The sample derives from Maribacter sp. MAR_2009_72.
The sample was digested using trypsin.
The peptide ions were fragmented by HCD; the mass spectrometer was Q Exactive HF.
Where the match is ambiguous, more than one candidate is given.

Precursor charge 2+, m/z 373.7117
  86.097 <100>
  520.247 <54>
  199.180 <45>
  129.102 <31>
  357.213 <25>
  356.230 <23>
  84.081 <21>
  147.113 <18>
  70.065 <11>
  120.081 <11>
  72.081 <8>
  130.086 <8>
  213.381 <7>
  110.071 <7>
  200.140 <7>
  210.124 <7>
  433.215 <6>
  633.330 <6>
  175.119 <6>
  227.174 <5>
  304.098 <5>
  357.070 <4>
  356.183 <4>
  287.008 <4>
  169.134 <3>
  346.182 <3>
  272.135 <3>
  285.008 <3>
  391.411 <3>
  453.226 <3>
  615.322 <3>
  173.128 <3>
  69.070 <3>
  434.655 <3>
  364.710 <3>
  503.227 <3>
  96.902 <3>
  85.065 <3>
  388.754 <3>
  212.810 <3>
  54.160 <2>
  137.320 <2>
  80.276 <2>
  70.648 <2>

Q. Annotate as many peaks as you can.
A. 175.119 y1 | 346.182 y3 | 433.215 y4 | 520.247 y5 | 633.330 y6 | 227.174 b2 | 272.135 y2-17 | 615.322 y6-18 | 199.180 a2 | 86.097 immonium L/I

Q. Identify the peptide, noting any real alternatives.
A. ILSSGNR
Probability correct: 0.98

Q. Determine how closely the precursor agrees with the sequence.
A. Calculation gives m/z 373.7114, hence an error of +0.8 ppm.

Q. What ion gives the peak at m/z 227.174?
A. m/z 227.174 = b2; the first 2 residues (IL), charge 1+.

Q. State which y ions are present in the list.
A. y1, y3, y4, y5 and y6.

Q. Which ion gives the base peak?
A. The peak at m/z 86.097 is the ion immonium L/I, which here means the immonium ion of leucine or isoleucine.